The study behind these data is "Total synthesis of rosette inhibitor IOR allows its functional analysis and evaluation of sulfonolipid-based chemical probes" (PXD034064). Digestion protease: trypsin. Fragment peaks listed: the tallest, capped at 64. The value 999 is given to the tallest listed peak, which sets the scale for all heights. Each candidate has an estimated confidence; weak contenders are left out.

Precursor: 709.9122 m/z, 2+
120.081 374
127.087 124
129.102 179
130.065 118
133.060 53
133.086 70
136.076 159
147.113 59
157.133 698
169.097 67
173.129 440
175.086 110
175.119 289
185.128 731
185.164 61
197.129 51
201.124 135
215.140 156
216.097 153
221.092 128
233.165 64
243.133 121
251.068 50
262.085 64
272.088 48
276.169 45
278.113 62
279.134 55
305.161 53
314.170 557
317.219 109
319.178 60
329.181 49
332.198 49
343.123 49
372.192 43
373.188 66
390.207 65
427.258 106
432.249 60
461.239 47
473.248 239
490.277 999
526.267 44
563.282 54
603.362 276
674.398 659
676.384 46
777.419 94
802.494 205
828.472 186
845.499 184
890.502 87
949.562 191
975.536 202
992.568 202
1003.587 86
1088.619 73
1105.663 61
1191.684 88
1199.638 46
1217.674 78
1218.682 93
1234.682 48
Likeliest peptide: AIELFK[+43.0058]AIPAFR
Conf.: 90%
Other candidates: none
Modified residues: carbamylation on K6
Elemental formula: C68H107N17O16
Calculated mass: 1417.8082 Da
Mass error: +1.2 ppm
Intensity explained: 63%
Bonds covered: 8 of 11
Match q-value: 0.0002
Taxon: Salpingoeca rosetta
Precursor neutral mass: 1417.810 Da
Order not shown by the fragments: A1-I2, P9-F11
Peak assignments:
immonium F 120.08
a2 157.13
internal PA 169.10
y1 175.12
b2 185.13
internal IE-CO 215.14
internal IE 243.13
y2-NH3 305.16
b3 314.17
internal FK[+43.0058] 319.18
b4 427.26
y4-NH3 473.25
y4 490.28
y5 603.36
y6 674.40
y7-NH3 828.47
y7 845.50
y8-NH3 975.54
y8 992.57
y9-NH3 1088.62
y10-NH3 1217.67
y10-NH3 13C 1218.68
y10 1234.68